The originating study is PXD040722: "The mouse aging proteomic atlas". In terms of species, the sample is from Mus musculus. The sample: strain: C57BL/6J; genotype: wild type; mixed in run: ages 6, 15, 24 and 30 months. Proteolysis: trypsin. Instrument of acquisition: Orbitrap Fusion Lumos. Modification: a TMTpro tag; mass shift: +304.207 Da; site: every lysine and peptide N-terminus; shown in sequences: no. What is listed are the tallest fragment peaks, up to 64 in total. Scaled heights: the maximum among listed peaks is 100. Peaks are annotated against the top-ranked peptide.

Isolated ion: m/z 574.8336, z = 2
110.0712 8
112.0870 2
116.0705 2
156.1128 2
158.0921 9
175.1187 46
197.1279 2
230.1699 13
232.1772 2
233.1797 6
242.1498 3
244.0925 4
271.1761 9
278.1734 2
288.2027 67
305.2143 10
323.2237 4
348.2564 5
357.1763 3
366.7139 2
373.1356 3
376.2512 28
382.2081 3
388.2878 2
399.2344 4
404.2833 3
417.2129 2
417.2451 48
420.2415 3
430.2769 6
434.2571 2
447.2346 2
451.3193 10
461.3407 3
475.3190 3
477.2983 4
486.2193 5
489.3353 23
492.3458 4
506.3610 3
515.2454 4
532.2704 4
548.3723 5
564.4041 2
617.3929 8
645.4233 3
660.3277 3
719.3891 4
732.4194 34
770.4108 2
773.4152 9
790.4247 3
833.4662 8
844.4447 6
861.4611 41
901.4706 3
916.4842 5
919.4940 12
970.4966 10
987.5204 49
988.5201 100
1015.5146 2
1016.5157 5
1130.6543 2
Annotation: {"immonium R-NH3": 112.0870, "y1-NH3": 158.0921, "y1": 175.1187, "internal LQ": 242.1498, "internal QD": 244.0925, "y2-NH3": 271.1761, "y2": 288.2027, "tag ion": 305.2143, "a1": 348.2564, "internal LQD": 357.1763, "internal QDE": 373.1356, "b1": 376.2512, "y3-H2O": 399.2344, "y3": 417.2451, "a2": 461.3407, "internal LQDE": 486.2193, "b2": 489.3353, "y4-NH3": 515.2454, "y4": 532.2704, "b3": 617.3929, "y5": 660.3277, "b4": 732.4194, "y6": 773.4152, "a5": 833.4662, "b5": 861.4611}
Best match: ALQDELR (fairly confident, 95%)
Molecular formula: C43[13C]7H86N12[15N]2O16
Calculated mass: 1147.6522 Da
Mass error: +0.4 ppm
Intensity explained: 56%
Bonds covered: 6 of 6
Order taken from the database: none